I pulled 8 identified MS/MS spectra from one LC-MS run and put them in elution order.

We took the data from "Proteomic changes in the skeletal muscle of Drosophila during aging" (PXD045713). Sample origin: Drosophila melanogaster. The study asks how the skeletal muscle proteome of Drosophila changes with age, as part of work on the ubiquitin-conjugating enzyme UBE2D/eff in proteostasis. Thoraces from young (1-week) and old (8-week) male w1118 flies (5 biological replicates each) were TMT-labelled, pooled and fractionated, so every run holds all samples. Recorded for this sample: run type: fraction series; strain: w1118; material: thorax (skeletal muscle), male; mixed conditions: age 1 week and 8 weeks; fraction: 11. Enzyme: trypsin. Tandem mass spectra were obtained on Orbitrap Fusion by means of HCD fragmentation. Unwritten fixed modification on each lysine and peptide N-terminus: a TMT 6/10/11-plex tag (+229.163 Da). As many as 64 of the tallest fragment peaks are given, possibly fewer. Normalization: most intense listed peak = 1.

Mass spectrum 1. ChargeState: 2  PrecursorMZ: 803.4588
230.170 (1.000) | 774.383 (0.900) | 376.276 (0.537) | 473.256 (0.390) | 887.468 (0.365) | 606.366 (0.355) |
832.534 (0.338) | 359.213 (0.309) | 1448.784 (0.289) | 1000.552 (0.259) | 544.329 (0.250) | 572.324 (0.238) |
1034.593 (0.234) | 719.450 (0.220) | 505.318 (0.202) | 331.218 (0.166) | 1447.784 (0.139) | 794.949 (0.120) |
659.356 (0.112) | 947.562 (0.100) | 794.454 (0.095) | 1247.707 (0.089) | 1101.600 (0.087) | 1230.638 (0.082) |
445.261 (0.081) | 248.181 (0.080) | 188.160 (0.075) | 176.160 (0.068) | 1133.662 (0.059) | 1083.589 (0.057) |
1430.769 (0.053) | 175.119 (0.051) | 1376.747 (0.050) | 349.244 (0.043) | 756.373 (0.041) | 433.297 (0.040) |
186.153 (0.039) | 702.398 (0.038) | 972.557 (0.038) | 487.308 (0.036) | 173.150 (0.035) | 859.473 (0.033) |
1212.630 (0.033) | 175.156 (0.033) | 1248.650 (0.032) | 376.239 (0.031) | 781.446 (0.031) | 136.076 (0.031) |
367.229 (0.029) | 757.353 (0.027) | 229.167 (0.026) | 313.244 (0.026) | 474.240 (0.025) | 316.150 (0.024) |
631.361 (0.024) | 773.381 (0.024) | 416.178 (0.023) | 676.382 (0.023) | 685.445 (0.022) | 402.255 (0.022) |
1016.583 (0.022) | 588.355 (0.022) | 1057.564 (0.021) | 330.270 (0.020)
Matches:
1) ENVSDLLTEK 99%
PTMs: only the fixed ones; Matched intensity: 83%; Bond coverage: 9 of 9; Residues whose order the peaks leave open: none
Fragment assignments:
230.170 (1.000) = cleaved tag | 774.383 (0.900) = b5 | 376.276 (0.537) = y1 | 473.256 (0.390) = b2 | 887.468 (0.365) = b6 | 606.366 (0.355) = y3 |
832.534 (0.338) = y5 | 359.213 (0.309) = b1 | 1448.784 (0.289) = ? | 1000.552 (0.259) = b7 | 544.329 (0.250) = a3 | 572.324 (0.238) = b3 |
1034.593 (0.234) = y7 | 719.450 (0.220) = y4 | 505.318 (0.202) = y2 | 331.218 (0.166) = a1 | 1447.784 (0.139) = ? | 794.949 (0.120) = parent-NH3++ |
659.356 (0.112) = b4 | 947.562 (0.100) = y6 | 794.454 (0.095) = parent-H2O++ | 1247.707 (0.089) = y9 | 1101.600 (0.087) = b8 | 1230.638 (0.082) = b9 |
445.261 (0.081) = a2 | 248.181 (0.080) = ? | 188.160 (0.075) = ? | 176.160 (0.068) = ? | 1133.662 (0.059) = y8 | 1083.589 (0.057) = b8-H2O |
1430.769 (0.053) = ? | 175.119 (0.051) = ? | 1376.747 (0.050) = ? | 349.244 (0.043) = ? | 756.373 (0.041) = b5-H2O | 433.297 (0.040) = ? |
186.153 (0.039) = ? | 702.398 (0.038) = ? | 972.557 (0.038) = a7 | 487.308 (0.036) = y2-H2O | 173.150 (0.035) = ? | 859.473 (0.033) = a6 |
1212.630 (0.033) = b9-H2O | 175.156 (0.033) = ? | 1248.650 (0.032) = ? | 376.239 (0.031) = ? | 781.446 (0.031) = ? | 136.076 (0.031) = ? |
367.229 (0.029) = ? | 757.353 (0.027) = b5-NH3 | 229.167 (0.026) = ? | 313.244 (0.026) = ? | 474.240 (0.025) = ? | 316.150 (0.024) = internal SDL |
631.361 (0.024) = a4 | 773.381 (0.024) = ? | 416.178 (0.023) = internal NVSD | 676.382 (0.023) = ? | 685.445 (0.022) = ? | 402.255 (0.022) = ? |
1016.583 (0.022) = y7-H2O | 588.355 (0.022) = y3-H2O | 1057.564 (0.021) = ? | 330.270 (0.020) = ?

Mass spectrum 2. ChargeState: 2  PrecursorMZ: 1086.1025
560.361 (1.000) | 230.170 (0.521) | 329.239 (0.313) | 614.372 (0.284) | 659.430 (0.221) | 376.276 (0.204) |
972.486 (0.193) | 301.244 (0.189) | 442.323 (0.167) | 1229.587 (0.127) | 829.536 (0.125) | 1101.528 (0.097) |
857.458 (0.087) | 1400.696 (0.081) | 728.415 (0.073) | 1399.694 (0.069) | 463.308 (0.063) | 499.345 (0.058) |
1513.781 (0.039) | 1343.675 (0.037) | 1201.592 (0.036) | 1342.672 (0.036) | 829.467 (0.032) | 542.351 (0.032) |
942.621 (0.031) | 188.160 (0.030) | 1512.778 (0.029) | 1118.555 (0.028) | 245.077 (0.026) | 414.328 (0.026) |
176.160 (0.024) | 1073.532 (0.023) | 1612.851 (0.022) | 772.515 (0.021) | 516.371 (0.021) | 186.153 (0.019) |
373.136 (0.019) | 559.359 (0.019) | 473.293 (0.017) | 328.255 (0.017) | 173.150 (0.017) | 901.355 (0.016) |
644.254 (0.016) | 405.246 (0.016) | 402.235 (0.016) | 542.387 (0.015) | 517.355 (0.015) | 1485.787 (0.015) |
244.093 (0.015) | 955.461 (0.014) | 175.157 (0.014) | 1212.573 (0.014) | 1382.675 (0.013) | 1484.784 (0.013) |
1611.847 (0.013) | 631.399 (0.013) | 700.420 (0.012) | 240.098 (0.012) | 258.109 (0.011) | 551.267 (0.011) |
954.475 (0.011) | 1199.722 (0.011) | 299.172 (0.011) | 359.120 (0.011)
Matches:
1) VLGDNEDEQIGIVPSK 99%
PTMs: only the fixed ones; Matched intensity: 93%; Bond coverage: 15 of 15; Residues whose order the peaks leave open: none
Fragment assignments:
560.361 (1.000) = y3 | 230.170 (0.521) = cleaved tag | 329.239 (0.313) = b1 | 614.372 (0.284) = b4 | 659.430 (0.221) = y4 | 376.276 (0.204) = y1 |
972.486 (0.193) = b7 | 301.244 (0.189) = a1 | 442.323 (0.167) = b2 | 1229.587 (0.127) = b9 | 829.536 (0.125) = y6 | 1101.528 (0.097) = b8 |
857.458 (0.087) = b6 | 1400.696 (0.081) = b11 13C | 728.415 (0.073) = b5 | 1399.694 (0.069) = b11 | 463.308 (0.063) = y2 | 499.345 (0.058) = b3 |
1513.781 (0.039) = b12 13C | 1343.675 (0.037) = b10 13C | 1201.592 (0.036) = a9 | 1342.672 (0.036) = b10 | 829.467 (0.032) = a6 | 542.351 (0.032) = y3-H2O |
942.621 (0.031) = y7 | 188.160 (0.030) = ? | 1512.778 (0.029) = b12 | 1118.555 (0.028) = ? | 245.077 (0.026) = internal ED | 414.328 (0.026) = a2 |
176.160 (0.024) = ? | 1073.532 (0.023) = a8 | 1612.851 (0.022) = b13 13C | 772.515 (0.021) = y5 | 516.371 (0.021) = ? | 186.153 (0.019) = ? |
373.136 (0.019) = internal DEQ | 559.359 (0.019) = ? | 473.293 (0.017) = ? | 328.255 (0.017) = ? | 173.150 (0.017) = ? | 901.355 (0.016) = ? |
644.254 (0.016) = ? | 405.246 (0.016) = ? | 402.235 (0.016) = ? | 542.387 (0.015) = ? | 517.355 (0.015) = ? | 1485.787 (0.015) = a12 13C |
244.093 (0.015) = internal NE | 955.461 (0.014) = b7-NH3 | 175.157 (0.014) = ? | 1212.573 (0.014) = ? | 1382.675 (0.013) = b11-NH3 | 1484.784 (0.013) = a12 |
1611.847 (0.013) = b13 | 631.399 (0.013) = ? | 700.420 (0.012) = a5 | 240.098 (0.012) = internal EQ-H2O | 258.109 (0.011) = internal EQ | 551.267 (0.011) = ? |
954.475 (0.011) = b7-H2O | 1199.722 (0.011) = y9 | 299.172 (0.011) = internal QIG | 359.120 (0.011) = internal DNE

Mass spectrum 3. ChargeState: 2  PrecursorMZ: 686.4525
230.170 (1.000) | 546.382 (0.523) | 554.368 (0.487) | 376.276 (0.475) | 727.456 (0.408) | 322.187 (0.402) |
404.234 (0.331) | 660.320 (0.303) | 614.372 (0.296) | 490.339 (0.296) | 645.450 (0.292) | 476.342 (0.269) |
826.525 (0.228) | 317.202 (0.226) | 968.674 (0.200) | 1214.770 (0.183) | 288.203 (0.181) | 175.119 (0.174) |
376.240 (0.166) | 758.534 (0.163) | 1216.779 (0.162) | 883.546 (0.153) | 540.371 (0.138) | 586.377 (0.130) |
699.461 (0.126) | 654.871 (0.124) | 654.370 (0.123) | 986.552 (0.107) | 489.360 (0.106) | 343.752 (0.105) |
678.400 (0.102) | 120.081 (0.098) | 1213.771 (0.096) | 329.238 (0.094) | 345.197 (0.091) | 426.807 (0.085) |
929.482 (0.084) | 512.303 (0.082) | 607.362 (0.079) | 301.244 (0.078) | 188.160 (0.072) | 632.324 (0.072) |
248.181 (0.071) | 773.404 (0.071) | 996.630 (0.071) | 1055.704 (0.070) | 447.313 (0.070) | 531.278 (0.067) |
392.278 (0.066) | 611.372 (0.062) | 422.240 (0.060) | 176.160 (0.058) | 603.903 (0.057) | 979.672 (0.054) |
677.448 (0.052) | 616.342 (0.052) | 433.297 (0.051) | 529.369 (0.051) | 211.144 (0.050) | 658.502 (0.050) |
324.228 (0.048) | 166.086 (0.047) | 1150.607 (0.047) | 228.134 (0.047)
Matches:
1) SSPLLVGIK 99%
PTMs: only the fixed ones; Matched intensity: 50%; Bond coverage: 7 of 8; Residues whose order the peaks leave open: P3-L4
Fragment assignments:
230.170 (1.000) = cleaved tag | 546.382 (0.523) = y3 | 554.368 (0.487) = ? | 376.276 (0.475) = y1 | 727.456 (0.408) = b5 | 322.187 (0.402) = ? |
404.234 (0.331) = b2 | 660.320 (0.303) = ? | 614.372 (0.296) = b4 | 490.339 (0.296) = ? | 645.450 (0.292) = y4 | 476.342 (0.269) = ? |
826.525 (0.228) = b6 | 317.202 (0.226) = b1 | 968.674 (0.200) = y7 | 1214.770 (0.183) = ? | 288.203 (0.181) = ? | 175.119 (0.174) = ? |
376.240 (0.166) = a2 | 758.534 (0.163) = y5 | 1216.779 (0.162) = ? | 883.546 (0.153) = b7 | 540.371 (0.138) = ? | 586.377 (0.130) = a4 |
699.461 (0.126) = a5 | 654.871 (0.124) = ? | 654.370 (0.123) = ? | 986.552 (0.107) = ? | 489.360 (0.106) = y2 | 343.752 (0.105) = ? |
678.400 (0.102) = ? | 120.081 (0.098) = ? | 1213.771 (0.096) = ? | 329.238 (0.094) = ? | 345.197 (0.091) = ? | 426.807 (0.085) = ? |
929.482 (0.084) = ? | 512.303 (0.082) = ? | 607.362 (0.079) = ? | 301.244 (0.078) = ? | 188.160 (0.072) = ? | 632.324 (0.072) = ? |
248.181 (0.071) = ? | 773.404 (0.071) = ? | 996.630 (0.071) = b8 | 1055.704 (0.070) = y8 | 447.313 (0.070) = ? | 531.278 (0.067) = ? |
392.278 (0.066) = ? | 611.372 (0.062) = ? | 422.240 (0.060) = ? | 176.160 (0.058) = ? | 603.903 (0.057) = ? | 979.672 (0.054) = ? |
677.448 (0.052) = parent-H2O++ | 616.342 (0.052) = ? | 433.297 (0.051) = ? | 529.369 (0.051) = ? | 211.144 (0.050) = ? | 658.502 (0.050) = ? |
324.228 (0.048) = internal PLL | 166.086 (0.047) = ? | 1150.607 (0.047) = ? | 228.134 (0.047) = ?

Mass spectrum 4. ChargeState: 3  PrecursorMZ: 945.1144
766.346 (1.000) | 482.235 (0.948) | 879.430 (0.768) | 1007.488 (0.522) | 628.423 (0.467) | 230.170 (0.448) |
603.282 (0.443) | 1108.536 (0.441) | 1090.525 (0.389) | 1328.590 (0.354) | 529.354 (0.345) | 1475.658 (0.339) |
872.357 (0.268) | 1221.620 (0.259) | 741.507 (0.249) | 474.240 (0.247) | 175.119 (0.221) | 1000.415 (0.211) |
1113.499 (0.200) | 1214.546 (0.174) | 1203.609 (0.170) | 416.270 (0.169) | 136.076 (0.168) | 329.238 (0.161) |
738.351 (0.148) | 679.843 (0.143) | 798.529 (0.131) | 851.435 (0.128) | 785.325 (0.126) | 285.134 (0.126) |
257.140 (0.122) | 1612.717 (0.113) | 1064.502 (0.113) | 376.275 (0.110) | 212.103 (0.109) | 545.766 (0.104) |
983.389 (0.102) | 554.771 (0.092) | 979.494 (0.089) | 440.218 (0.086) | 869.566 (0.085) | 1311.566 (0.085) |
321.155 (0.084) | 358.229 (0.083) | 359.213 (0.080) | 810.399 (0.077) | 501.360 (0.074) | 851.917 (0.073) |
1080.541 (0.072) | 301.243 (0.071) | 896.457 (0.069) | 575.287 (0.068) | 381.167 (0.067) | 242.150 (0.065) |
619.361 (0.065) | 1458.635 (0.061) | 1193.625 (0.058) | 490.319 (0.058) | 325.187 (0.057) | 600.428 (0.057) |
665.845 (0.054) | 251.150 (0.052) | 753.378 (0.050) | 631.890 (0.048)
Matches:
1) EDEYLQTLHFNTLQSGMDGSYR 99%
PTMs: only the fixed ones; Matched intensity: 76%; Bond coverage: 17 of 21; Residues whose order the peaks leave open: G16-D18, G19-Y21
Fragment assignments:
766.346 (1.000) = b4 | 482.235 (0.948) = y4 | 879.430 (0.768) = b5 | 1007.488 (0.522) = b6 | 628.423 (0.467) = ? | 230.170 (0.448) = cleaved tag |
603.282 (0.443) = b3 | 1108.536 (0.441) = b7 | 1090.525 (0.389) = b7-H2O | 1328.590 (0.354) = y12 | 529.354 (0.345) = ? | 1475.658 (0.339) = y13 |
872.357 (0.268) = y8 | 1221.620 (0.259) = b8 | 741.507 (0.249) = ? | 474.240 (0.247) = b2 | 175.119 (0.221) = y1 | 1000.415 (0.211) = y9 |
1113.499 (0.200) = y10 | 1214.546 (0.174) = y11 | 1203.609 (0.170) = b8-H2O | 416.270 (0.169) = ? | 136.076 (0.168) = imm(Y) | 329.238 (0.161) = ? |
738.351 (0.148) = a4 | 679.843 (0.143) = b9++ | 798.529 (0.131) = ? | 851.435 (0.128) = a5 | 785.325 (0.126) = y7 | 285.134 (0.126) = internal HF |
257.140 (0.122) = internal HF-CO | 1612.717 (0.113) = y14 | 1064.502 (0.113) = ? | 376.275 (0.110) = ? | 212.103 (0.109) = ? | 545.766 (0.104) = ? |
983.389 (0.102) = y9-NH3 | 554.771 (0.092) = ? | 979.494 (0.089) = a6 | 440.218 (0.086) = ? | 869.566 (0.085) = ? | 1311.566 (0.085) = y12-NH3 |
321.155 (0.084) = y2-NH3 | 358.229 (0.083) = ? | 359.213 (0.080) = b1 | 810.399 (0.077) = b11++ | 501.360 (0.074) = ? | 851.917 (0.073) = b12-H2O++ |
1080.541 (0.072) = a7 | 301.243 (0.071) = ? | 896.457 (0.069) = ? | 575.287 (0.068) = a3 | 381.167 (0.067) = ? | 242.150 (0.065) = internal LQ |
619.361 (0.065) = ? | 1458.635 (0.061) = y13-NH3 | 1193.625 (0.058) = a8 | 490.319 (0.058) = ? | 325.187 (0.057) = ? | 600.428 (0.057) = ? |
665.845 (0.054) = ? | 251.150 (0.052) = internal LH | 753.378 (0.050) = b10++ | 631.890 (0.048) = ?

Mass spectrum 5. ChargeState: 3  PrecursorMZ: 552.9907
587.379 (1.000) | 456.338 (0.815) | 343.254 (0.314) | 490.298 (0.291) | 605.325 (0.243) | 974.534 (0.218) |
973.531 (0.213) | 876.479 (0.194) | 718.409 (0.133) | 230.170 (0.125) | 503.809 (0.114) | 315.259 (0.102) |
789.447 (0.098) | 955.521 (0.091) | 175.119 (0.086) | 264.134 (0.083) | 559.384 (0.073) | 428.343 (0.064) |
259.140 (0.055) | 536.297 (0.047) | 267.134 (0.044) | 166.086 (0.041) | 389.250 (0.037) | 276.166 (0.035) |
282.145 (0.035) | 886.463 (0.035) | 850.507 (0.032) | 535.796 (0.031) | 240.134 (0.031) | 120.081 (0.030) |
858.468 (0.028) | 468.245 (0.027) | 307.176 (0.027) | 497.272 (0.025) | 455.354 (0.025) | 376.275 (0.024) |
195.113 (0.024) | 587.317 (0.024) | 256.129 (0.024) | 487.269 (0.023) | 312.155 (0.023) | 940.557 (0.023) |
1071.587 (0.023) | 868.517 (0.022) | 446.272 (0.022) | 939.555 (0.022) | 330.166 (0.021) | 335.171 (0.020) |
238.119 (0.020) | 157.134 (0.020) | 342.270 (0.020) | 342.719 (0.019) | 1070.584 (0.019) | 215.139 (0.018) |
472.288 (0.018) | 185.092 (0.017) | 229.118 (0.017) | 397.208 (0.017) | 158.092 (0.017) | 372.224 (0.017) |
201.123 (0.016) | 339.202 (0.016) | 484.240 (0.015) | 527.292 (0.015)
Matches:
1) IIMPPSALDTLTR 99%
PTMs: only the fixed ones; Matched intensity: 89%; Bond coverage: 12 of 12; Residues whose order the peaks leave open: none
Fragment assignments:
587.379 (1.000) = b3 | 456.338 (0.815) = b2 | 343.254 (0.314) = b1 | 490.298 (0.291) = y4 | 605.325 (0.243) = y5 | 974.534 (0.218) = y9 13C |
973.531 (0.213) = y9 | 876.479 (0.194) = y8 | 718.409 (0.133) = y6 | 230.170 (0.125) = cleaved tag | 503.809 (0.114) = ? | 315.259 (0.102) = a1 |
789.447 (0.098) = y7 | 955.521 (0.091) = y9-H2O | 175.119 (0.086) = y1 | 264.134 (0.083) = internal PPS-H2O | 559.384 (0.073) = a3 | 428.343 (0.064) = a2 |
259.140 (0.055) = y2-NH3 | 536.297 (0.047) = ? | 267.134 (0.044) = ? | 166.086 (0.041) = ? | 389.250 (0.037) = y3 | 276.166 (0.035) = y2 |
282.145 (0.035) = internal PPS | 886.463 (0.035) = ? | 850.507 (0.032) = b6-H2O | 535.796 (0.031) = y10++ | 240.134 (0.031) = ? | 120.081 (0.030) = ? |
858.468 (0.028) = y8-H2O | 468.245 (0.027) = ? | 307.176 (0.027) = ? | 497.272 (0.025) = ? | 455.354 (0.025) = ? | 376.275 (0.024) = ? |
195.113 (0.024) = internal PP | 587.317 (0.024) = y5-H2O | 256.129 (0.024) = internal PSA | 487.269 (0.023) = y9++ | 312.155 (0.023) = internal LDT-H2O | 940.557 (0.023) = b7 13C |
1071.587 (0.023) = y10 13C | 868.517 (0.022) = b6 | 446.272 (0.022) = ? | 939.555 (0.022) = b7 | 330.166 (0.021) = internal LDT | 335.171 (0.020) = ? |
238.119 (0.020) = internal PSA-H2O | 157.134 (0.020) = ? | 342.270 (0.020) = ? | 342.719 (0.019) = ? | 1070.584 (0.019) = y10 | 215.139 (0.018) = internal TL |
472.288 (0.018) = y4-H2O | 185.092 (0.017) = internal PS | 229.118 (0.017) = internal LD | 397.208 (0.017) = ? | 158.092 (0.017) = y1-NH3 | 372.224 (0.017) = y3-NH3 |
201.123 (0.016) = internal LD-CO | 339.202 (0.016) = ? | 484.240 (0.015) = internal PSALD | 527.292 (0.015) = ?

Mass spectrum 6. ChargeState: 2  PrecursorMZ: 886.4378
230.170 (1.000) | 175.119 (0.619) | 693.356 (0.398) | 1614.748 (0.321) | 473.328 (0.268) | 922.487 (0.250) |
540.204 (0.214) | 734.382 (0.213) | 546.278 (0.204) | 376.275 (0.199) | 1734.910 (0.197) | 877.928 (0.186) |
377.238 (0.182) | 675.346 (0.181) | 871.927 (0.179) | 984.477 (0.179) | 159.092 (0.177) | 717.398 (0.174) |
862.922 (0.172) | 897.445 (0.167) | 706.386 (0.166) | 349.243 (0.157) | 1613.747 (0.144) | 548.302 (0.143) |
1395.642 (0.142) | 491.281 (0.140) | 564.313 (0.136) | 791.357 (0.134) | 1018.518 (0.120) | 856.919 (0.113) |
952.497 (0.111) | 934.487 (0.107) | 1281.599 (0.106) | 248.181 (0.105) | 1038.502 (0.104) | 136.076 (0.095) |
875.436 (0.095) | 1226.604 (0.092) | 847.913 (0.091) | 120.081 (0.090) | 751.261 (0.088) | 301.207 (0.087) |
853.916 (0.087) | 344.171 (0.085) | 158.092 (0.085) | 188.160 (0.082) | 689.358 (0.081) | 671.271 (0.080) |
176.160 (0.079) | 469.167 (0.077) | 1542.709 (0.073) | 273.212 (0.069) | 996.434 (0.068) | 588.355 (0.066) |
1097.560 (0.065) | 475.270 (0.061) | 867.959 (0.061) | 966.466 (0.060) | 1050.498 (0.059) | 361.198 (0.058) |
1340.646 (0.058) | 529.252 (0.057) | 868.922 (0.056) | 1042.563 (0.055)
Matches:
1) FNGWYSLENAWR 99%
PTMs: only the fixed ones; Matched intensity: 49%; Bond coverage: 11 of 11; Residues whose order the peaks leave open: none
Fragment assignments:
230.170 (1.000) = cleaved tag | 175.119 (0.619) = y1 | 693.356 (0.398) = ? | 1614.748 (0.321) = ? | 473.328 (0.268) = ? | 922.487 (0.250) = ? |
540.204 (0.214) = ? | 734.382 (0.213) = b4 | 546.278 (0.204) = y4 | 376.275 (0.199) = ? | 1734.910 (0.197) = ? | 877.928 (0.186) = parent-NH3++ |
377.238 (0.182) = b1 | 675.346 (0.181) = ? | 871.927 (0.179) = ? | 984.477 (0.179) = b6 | 159.092 (0.177) = imm(W) | 717.398 (0.174) = ? |
862.922 (0.172) = ? | 897.445 (0.167) = b5 | 706.386 (0.166) = a4 | 349.243 (0.157) = a1 | 1613.747 (0.144) = ? | 548.302 (0.143) = b3 |
1395.642 (0.142) = y11 | 491.281 (0.140) = b2 | 564.313 (0.136) = ? | 791.357 (0.134) = ? | 1018.518 (0.120) = ? | 856.919 (0.113) = ? |
952.497 (0.111) = ? | 934.487 (0.107) = ? | 1281.599 (0.106) = y10 | 248.181 (0.105) = ? | 1038.502 (0.104) = y8 | 136.076 (0.095) = imm(Y) |
875.436 (0.095) = y7 | 1226.604 (0.092) = b8 | 847.913 (0.091) = ? | 120.081 (0.090) = imm(F) | 751.261 (0.088) = ? | 301.207 (0.087) = ? |
853.916 (0.087) = ? | 344.171 (0.085) = y2-NH3 | 158.092 (0.085) = y1-NH3 | 188.160 (0.082) = ? | 689.358 (0.081) = ? | 671.271 (0.080) = ? |
176.160 (0.079) = ? | 469.167 (0.077) = ? | 1542.709 (0.073) = ? | 273.212 (0.069) = ? | 996.434 (0.068) = ? | 588.355 (0.066) = ? |
1097.560 (0.065) = b7 | 475.270 (0.061) = ? | 867.959 (0.061) = ? | 966.466 (0.060) = b6-H2O | 1050.498 (0.059) = ? | 361.198 (0.058) = y2 |
1340.646 (0.058) = b9 | 529.252 (0.057) = y4-NH3 | 868.922 (0.056) = ? | 1042.563 (0.055) = ?

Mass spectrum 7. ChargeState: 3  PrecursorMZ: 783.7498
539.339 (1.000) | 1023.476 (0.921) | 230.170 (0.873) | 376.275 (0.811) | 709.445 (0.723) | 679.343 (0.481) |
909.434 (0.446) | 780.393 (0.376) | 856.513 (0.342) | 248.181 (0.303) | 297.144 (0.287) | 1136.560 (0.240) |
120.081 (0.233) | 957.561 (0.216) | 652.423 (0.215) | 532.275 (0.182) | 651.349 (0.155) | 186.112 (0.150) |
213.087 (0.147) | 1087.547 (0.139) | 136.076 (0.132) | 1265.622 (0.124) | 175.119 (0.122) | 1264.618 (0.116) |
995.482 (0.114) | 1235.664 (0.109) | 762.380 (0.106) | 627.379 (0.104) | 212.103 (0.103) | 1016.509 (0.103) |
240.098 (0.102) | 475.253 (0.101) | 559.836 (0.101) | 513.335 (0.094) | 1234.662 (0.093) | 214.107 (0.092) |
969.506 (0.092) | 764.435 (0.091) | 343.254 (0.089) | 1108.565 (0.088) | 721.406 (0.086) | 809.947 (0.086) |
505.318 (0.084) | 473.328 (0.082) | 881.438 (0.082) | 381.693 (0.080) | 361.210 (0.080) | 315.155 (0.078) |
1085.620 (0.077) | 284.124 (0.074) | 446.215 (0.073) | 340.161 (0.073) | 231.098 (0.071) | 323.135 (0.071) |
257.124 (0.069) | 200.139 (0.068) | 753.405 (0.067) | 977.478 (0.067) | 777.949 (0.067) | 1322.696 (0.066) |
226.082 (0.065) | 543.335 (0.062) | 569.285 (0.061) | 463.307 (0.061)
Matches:
1) MNGFTENIQQTFGIYK 99%
PTMs: only the fixed ones; Matched intensity: 71%; Bond coverage: 15 of 15; Residues whose order the peaks leave open: none
Fragment assignments:
539.339 (1.000) = y2 | 1023.476 (0.921) = b7 | 230.170 (0.873) = cleaved tag | 376.275 (0.811) = y1 | 709.445 (0.723) = y4 | 679.343 (0.481) = b4 |
909.434 (0.446) = b6 | 780.393 (0.376) = b5 | 856.513 (0.342) = y5 | 248.181 (0.303) = ? | 297.144 (0.287) = ? | 1136.560 (0.240) = b8 |
120.081 (0.233) = imm(F) | 957.561 (0.216) = y6 | 652.423 (0.215) = y3 | 532.275 (0.182) = b3 | 651.349 (0.155) = a4 | 186.112 (0.150) = ? |
213.087 (0.147) = internal TE-H2O | 1087.547 (0.139) = ? | 136.076 (0.132) = imm(Y) | 1265.622 (0.124) = b9 13C | 175.119 (0.122) = ? | 1264.618 (0.116) = b9 |
995.482 (0.114) = a7 | 1235.664 (0.109) = ? | 762.380 (0.106) = b5-H2O | 627.379 (0.104) = ? | 212.103 (0.103) = ? | 1016.509 (0.103) = ? |
240.098 (0.102) = ? | 475.253 (0.101) = b2 | 559.836 (0.101) = ? | 513.335 (0.094) = ? | 1234.662 (0.093) = ? | 214.107 (0.092) = ? |
969.506 (0.092) = ? | 764.435 (0.091) = ? | 343.254 (0.089) = ? | 1108.565 (0.088) = a8 | 721.406 (0.086) = ? | 809.947 (0.086) = ? |
505.318 (0.084) = ? | 473.328 (0.082) = ? | 881.438 (0.082) = a6 | 381.693 (0.080) = ? | 361.210 (0.080) = b1 | 315.155 (0.078) = ? |
1085.620 (0.077) = y7 | 284.124 (0.074) = ? | 446.215 (0.073) = ? | 340.161 (0.073) = ? | 231.098 (0.071) = internal TE | 323.135 (0.071) = ? |
257.124 (0.069) = internal QQ | 200.139 (0.068) = ? | 753.405 (0.067) = ? | 977.478 (0.067) = ? | 777.949 (0.067) = ? | 1322.696 (0.066) = ? |
226.082 (0.065) = ? | 543.335 (0.062) = ? | 569.285 (0.061) = ? | 463.307 (0.061) = ?

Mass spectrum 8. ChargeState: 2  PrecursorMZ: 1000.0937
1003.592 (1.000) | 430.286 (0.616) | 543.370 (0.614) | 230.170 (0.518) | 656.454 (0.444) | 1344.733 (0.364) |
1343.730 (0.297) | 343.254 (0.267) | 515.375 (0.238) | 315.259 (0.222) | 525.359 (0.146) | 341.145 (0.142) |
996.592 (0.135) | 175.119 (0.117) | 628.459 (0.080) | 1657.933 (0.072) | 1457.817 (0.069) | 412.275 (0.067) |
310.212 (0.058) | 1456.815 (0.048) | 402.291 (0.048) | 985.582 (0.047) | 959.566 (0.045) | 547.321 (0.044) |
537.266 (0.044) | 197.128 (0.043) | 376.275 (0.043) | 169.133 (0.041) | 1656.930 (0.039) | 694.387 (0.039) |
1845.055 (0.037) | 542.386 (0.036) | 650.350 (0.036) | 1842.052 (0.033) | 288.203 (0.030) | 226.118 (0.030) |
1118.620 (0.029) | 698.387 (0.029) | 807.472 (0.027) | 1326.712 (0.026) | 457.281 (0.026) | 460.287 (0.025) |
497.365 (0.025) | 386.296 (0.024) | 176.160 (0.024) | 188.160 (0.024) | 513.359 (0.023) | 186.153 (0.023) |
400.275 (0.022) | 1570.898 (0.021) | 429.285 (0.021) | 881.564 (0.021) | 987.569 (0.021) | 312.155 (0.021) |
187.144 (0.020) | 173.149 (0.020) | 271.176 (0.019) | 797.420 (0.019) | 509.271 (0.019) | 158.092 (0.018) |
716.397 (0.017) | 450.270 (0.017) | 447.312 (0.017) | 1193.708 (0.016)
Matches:
1) ISIIPQDPVLFSATIR 99%
PTMs: only the fixed ones; Matched intensity: 91%; Bond coverage: 12 of 15; Residues whose order the peaks leave open: P5-Q6, P8-V9, A13-T14
Fragment assignments:
1003.592 (1.000) = y9 | 430.286 (0.616) = b2 | 543.370 (0.614) = b3 | 230.170 (0.518) = cleaved tag | 656.454 (0.444) = b4 | 1344.733 (0.364) = y12 13C |
1343.730 (0.297) = y12 | 343.254 (0.267) = b1 | 515.375 (0.238) = a3 | 315.259 (0.222) = a1 | 525.359 (0.146) = b3-H2O | 341.145 (0.142) = internal PQD |
996.592 (0.135) = b7 | 175.119 (0.117) = y1 | 628.459 (0.080) = a4 | 1657.933 (0.072) = y15 13C | 1457.817 (0.069) = y13 13C | 412.275 (0.067) = b2-H2O |
310.212 (0.058) = internal PVL | 1456.815 (0.048) = y13 | 402.291 (0.048) = a2 | 985.582 (0.047) = y9-H2O | 959.566 (0.045) = ? | 547.321 (0.044) = y5 |
537.266 (0.044) = internal PQDPV | 197.128 (0.043) = internal PV | 376.275 (0.043) = ? | 169.133 (0.041) = internal PV-CO | 1656.930 (0.039) = y15 | 694.387 (0.039) = y6 |
1845.055 (0.037) = ? | 542.386 (0.036) = ? | 650.350 (0.036) = internal PQDPVL | 1842.052 (0.033) = ? | 288.203 (0.030) = y2 | 226.118 (0.030) = internal PQ |
1118.620 (0.029) = y10 | 698.387 (0.029) = ? | 807.472 (0.027) = y7 | 1326.712 (0.026) = y12-NH3 | 457.281 (0.026) = internal PVLF | 460.287 (0.025) = y4 |
497.365 (0.025) = ? | 386.296 (0.024) = ? | 176.160 (0.024) = ? | 188.160 (0.024) = ? | 513.359 (0.023) = ? | 186.153 (0.023) = ? |
400.275 (0.022) = ? | 1570.898 (0.021) = ? | 429.285 (0.021) = ? | 881.564 (0.021) = b6 | 987.569 (0.021) = ? | 312.155 (0.021) = internal DPV |
187.144 (0.020) = ? | 173.149 (0.020) = ? | 271.176 (0.019) = y2-NH3 | 797.420 (0.019) = ? | 509.271 (0.019) = ? | 158.092 (0.018) = y1-NH3 |
716.397 (0.017) = ? | 450.270 (0.017) = ? | 447.312 (0.017) = ? | 1193.708 (0.016) = ?